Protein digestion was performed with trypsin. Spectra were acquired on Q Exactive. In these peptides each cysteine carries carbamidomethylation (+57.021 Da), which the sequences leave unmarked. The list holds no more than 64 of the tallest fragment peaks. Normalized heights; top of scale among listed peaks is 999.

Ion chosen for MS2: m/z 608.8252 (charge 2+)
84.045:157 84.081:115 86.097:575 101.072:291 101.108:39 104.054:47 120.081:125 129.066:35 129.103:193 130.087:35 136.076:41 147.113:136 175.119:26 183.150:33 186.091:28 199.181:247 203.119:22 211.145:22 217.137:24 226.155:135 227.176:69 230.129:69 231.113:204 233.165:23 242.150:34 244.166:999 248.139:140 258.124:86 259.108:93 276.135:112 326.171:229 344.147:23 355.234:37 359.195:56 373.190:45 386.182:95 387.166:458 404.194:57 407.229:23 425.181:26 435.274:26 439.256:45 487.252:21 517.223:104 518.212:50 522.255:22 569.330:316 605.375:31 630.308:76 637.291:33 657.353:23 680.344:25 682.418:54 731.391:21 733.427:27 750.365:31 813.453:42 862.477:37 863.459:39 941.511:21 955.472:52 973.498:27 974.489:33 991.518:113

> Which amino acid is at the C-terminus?
Lysine, K.

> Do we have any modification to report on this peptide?
Negative.

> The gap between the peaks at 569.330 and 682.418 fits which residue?
The separation is 113.088, consistent with leucine or isoleucine (L/I) at residue mass 113.084.

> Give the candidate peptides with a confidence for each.
QFQMIPLDPK
Estimated confidence: 99%
Other contenders: nothing close

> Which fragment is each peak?
147.113 y1 | 244.166 y2 | 359.195 y3 | 569.330 y5 | 682.418 y6 | 813.453 y7 | 407.229 y7 2+ | 941.511 y8 | 276.135 b2 | 404.194 b3 | 129.103 y1-H2O | 130.087 y1-NH3 | 226.155 y2-H2O | 258.124 b2-H2O | 259.108 b2-NH3 | 386.182 b3-H2O | 387.166 b3-NH3 | 517.223 b4-H2O | 518.212 b4-NH3 | 630.308 b5-H2O | 955.472 b8-H2O | 101.072 a1 | 248.139 a2 | 183.150 internal-IP-CO | 211.145 internal-IP | 326.171 internal-PLD | 373.190 internal-QMI | 439.256 internal-IPLD | 84.045 imm Q-NH3 | 84.081 imm K-NH3 | 86.097 imm L/I | 101.108 imm K | 104.054 imm M | 120.081 imm F

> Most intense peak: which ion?
The peak at m/z 244.166 is y2: the last 2 residues (PK), charge 1+.

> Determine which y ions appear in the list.
y1, y2, y3, y5, y6, y7 and y8.

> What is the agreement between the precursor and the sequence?
That is an error of +3.0 ppm, since the calculated m/z is 608.8234.